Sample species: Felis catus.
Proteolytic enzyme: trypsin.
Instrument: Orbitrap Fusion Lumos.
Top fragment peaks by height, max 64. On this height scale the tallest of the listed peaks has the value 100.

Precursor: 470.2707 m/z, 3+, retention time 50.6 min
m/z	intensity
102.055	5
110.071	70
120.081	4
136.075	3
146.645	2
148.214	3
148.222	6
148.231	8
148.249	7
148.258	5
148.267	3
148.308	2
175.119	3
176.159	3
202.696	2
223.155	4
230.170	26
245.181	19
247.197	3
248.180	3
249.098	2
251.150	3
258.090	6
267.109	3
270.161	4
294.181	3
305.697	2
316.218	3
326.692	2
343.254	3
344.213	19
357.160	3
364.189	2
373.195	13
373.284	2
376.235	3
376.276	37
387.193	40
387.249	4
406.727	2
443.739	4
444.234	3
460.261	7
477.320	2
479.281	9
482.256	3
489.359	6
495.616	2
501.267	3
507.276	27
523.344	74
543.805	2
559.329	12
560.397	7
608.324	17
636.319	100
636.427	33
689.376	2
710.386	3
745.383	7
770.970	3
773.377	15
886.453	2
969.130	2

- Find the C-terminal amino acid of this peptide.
  Lysine, symbol K.

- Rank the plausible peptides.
  - [TMT6plex]-NYEHLFK[TMT6plex] [99%]

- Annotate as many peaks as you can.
  * 102.055 = Imm-E
* 110.071 = Imm-H
* 120.081 = Imm-F
* 136.075 = Imm-Y
* 223.155 = internal HL-CO
* 230.170 = tag ion
* 249.098 = internal EH-H2O
* 251.150 = internal HL
* 267.109 = internal EH
* 316.218 = a1
* 344.213 = b1
* 376.276 = y1
* 387.193 = b4^2
* 387.249 = y4^2
* 443.739 = b5^2
* 479.281 = a2
* 507.276 = b2
* 523.344 = y2
* 608.324 = a3
* 636.319 = b3
* 636.427 = y3
* 745.383 = a4
* 773.377 = b4

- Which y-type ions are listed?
  y1, y2, y3 and y4.

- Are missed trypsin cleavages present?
  Zero.